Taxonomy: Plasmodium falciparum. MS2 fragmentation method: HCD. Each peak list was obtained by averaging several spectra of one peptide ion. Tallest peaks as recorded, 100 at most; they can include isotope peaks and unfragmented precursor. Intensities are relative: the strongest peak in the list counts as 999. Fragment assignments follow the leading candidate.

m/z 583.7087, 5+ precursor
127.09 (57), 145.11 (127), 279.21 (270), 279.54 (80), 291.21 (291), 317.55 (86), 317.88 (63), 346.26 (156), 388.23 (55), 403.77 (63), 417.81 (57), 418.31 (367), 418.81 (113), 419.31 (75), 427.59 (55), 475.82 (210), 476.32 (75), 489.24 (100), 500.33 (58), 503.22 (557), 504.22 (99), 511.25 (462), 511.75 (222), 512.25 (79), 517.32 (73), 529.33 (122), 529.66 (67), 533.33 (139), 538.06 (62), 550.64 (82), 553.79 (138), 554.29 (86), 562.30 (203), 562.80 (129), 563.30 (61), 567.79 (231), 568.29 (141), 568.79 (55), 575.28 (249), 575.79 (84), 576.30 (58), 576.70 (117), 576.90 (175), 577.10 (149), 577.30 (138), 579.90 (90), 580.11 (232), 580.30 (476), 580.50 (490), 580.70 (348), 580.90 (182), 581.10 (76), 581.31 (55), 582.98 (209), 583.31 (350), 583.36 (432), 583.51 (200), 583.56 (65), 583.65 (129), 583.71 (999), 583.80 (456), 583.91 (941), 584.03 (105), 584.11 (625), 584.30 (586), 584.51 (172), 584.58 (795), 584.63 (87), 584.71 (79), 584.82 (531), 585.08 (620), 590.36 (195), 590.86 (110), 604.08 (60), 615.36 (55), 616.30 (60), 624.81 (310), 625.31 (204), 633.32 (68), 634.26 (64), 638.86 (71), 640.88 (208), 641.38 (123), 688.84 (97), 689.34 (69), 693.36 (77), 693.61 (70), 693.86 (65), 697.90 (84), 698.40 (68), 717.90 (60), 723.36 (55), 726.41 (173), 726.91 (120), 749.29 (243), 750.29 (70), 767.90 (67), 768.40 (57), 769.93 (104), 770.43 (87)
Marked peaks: 291.21 y1 +K[iTRAQ4plex], 418.31 y3++ +K[iTRAQ4plex]K[iTRAQ4plex], 279.21 y3+++, 475.82 y4++ +D, 317.55 y4+++, 533.33 y5++ +D, 590.36 y6++ +N, 640.88 y7++ +T, 427.59 y7+++, 697.90 y8++ +N, 726.41 y9++ +G, 769.93 y10++ +S, 503.22 b3 +[iTRAQ4plex]-END, 634.26 b4 +M, 749.29 b5 +D, 511.25 b6++ +K[iTRAQ4plex], 567.79 b7++ +I, 624.81 b8++ +N, 688.84 b9++ +Q, 717.90 y9-NH3++, 580.11 precursor-H2O^5, 580.30 precursor-NH3^5, 583.71 precursor^5, 388.23 internal DK[iTRAQ4plex], 500.33 internal K[iTRAQ4plex]IN, 615.36 internal DK[iTRAQ4plex]IN, 145.11 whole tag, 279.54 y3+++ iso1, 317.88 y4+++ iso1, 418.81 y3++ iso1, 419.31 y3++ iso2, 476.32 y4++ iso1, 504.22 b3 iso1, 511.75 b6++ iso1, 512.25 b6++ iso2, 568.29 b7++ iso1, 568.79 b7++ iso2, 580.50 precursor-NH3^5 iso1, 580.70 precursor-NH3^5 iso2, 580.90 precursor-NH3^5 iso3, 583.91 precursor^5 iso1, 584.11 precursor^5 iso2, 584.30 precursor^5 iso3, 590.86 y6++ iso1, 625.31 b8++ iso1, 641.38 y7++ iso1, 689.34 b9++ iso1, 698.40 y8++ iso1, 726.91 y9++ iso1, 750.29 b5 iso1, 770.43 y10++ iso1
Assignment: [iTRAQ4plex]-ENDMDK[iTRAQ4plex]INQSGNTNDDK[iTRAQ4plex]K[iTRAQ4plex]K[iTRAQ4plex]
P(correct): 99%
Alternative assignments: none found
Modified residues: an iTRAQ 4-plex tag on the N-terminus, an iTRAQ 4-plex tag on K6, an iTRAQ 4-plex tag on K17, an iTRAQ 4-plex tag on K18 and an iTRAQ 4-plex tag on K19; Molecular formula: C106[13C]15H204N33[15N]5O42S; Calculated monoisotopic mass: 2913.5071 Da; Cleavages seen: 15 of 18